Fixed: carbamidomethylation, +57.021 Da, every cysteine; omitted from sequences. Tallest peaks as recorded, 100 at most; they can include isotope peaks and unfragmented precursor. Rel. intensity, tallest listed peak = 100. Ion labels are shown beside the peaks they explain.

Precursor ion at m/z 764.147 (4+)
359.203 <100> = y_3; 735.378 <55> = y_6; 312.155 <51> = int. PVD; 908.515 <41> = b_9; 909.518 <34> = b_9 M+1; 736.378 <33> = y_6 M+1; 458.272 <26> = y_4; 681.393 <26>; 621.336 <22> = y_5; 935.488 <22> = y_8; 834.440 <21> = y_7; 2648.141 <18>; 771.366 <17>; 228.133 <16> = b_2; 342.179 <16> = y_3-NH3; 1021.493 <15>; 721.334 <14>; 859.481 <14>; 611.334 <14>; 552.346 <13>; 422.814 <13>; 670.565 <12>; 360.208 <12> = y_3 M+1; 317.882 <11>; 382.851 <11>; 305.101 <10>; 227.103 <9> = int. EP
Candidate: VQGPKGLVEPVDVVDNADGTQTVNYVPSR, 90%
Explained intensity: 71%
Bond coverage: 8 of 28
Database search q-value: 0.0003
From protein: Filamin-A (Flna, Q8BTM8)
Position in protein: 1487-1515
Residues the ladder does not order: V1-Q2, G3-E9, P10-Q21, P27-R29

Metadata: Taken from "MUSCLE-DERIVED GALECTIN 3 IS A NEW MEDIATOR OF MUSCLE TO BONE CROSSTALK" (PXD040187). Sample from Mus musculus. The peptides come from proteins digested with trypsin. Spectra were acquired on Q Exactive.